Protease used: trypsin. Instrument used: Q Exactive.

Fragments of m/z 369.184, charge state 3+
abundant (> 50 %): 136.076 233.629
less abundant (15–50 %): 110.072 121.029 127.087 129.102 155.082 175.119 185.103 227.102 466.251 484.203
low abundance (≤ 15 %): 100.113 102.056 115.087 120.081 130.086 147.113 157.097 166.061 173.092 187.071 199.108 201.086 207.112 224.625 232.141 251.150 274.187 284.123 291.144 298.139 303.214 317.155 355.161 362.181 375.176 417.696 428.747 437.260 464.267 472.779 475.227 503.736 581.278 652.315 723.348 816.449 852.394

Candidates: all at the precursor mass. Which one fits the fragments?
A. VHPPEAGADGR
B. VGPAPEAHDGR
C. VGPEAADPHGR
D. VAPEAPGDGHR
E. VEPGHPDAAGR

Candidate C. b and y ions matched: 4 for A, 6 for B, 14 for C, 3 for D and 5 for E.

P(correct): 0.99
Peak labels: y1 at 175.12, y2 at 232.14, y3++ at 185.10, y4 at 466.25, y4++ at 233.63, y5 at 581.28, y5++ at 291.14, y6 at 652.32, y7 at 723.35, y7++ at 362.18, y8 at 852.39, y9++ at 475.23, y9+++ at 317.16, y10++ at 503.74, b2 at 157.10, y8-H2O++ at 417.70, a2 at 129.10, int GP-CO at 127.09, int GP at 155.08, int EA-CO at 173.09, int AD at 187.07, int PE-CO at 199.11, int EA at 201.09, int PE at 227.10, int GPE at 284.12, int PEA at 298.14, int GPEA at 355.16, int PEAAD at 484.20, Imm-E at 102.06, Imm-H at 110.07